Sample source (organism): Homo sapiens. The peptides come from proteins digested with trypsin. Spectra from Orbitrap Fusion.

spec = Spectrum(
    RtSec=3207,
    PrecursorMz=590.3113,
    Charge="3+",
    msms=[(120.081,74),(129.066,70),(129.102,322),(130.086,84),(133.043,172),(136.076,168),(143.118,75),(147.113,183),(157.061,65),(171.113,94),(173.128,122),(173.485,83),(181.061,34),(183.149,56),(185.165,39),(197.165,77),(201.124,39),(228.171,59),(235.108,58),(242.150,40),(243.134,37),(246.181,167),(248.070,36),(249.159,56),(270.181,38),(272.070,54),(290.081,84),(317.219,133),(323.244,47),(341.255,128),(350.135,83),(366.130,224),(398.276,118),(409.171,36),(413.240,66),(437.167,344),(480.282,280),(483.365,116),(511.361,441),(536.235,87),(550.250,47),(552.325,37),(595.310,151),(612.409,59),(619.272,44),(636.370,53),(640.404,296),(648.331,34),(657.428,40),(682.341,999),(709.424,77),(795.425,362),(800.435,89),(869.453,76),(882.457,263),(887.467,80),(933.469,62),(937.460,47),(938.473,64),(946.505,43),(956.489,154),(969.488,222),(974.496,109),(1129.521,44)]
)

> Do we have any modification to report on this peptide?
Yes, record carbamidomethylation on C7.

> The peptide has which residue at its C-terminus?
It is lysine (K).

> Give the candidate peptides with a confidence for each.
- KVIGIEC(cam)SSISDYAVK - 0.99

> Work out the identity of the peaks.
ion	m/z
y1	147.113
y2	246.181
y3	317.219
y4	480.282
y5	595.310
y6	682.341
y7	795.425
y8	882.457
y9	969.488
y10	1129.521
b2	228.171
b3	341.255
b4	398.276
b5	511.361
b6	640.404
b7	800.435
b8	887.467
b9	974.496
y1-H2O	129.102
y1-NH3	130.086
b3-H2O	323.244
b8-H2O	869.453
b9-H2O	956.489
a5	483.365
a6	612.409
a9	946.505
int. IG-CO	143.118
int. IG	171.113
int. SI-CO	173.128
int. SI	201.124
int. YA	235.108
int. IE	243.134
int. C(cam)S	248.070
int. VIG	270.181
int. EC(cam)-H2O	272.070
int. EC(cam)	290.081
int. DYA	350.135
int. SDY	366.130
int. IGIE	413.240
int. SDYA	437.167
imm(C(cam))	133.043
imm(Y)	136.076

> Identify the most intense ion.
m/z 682.341: y6, the last 6 residues (SDYAVK), charge 1+.

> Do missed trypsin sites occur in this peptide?
1: after K1.

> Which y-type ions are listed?
y1, y2, y3, y4, y5, y6, y7, y8, y9 and y10.

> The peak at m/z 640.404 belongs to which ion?
Ion: b6. m/z: 640.404. Corresponds to the first 6 residues (KVIGIE), charge 1+.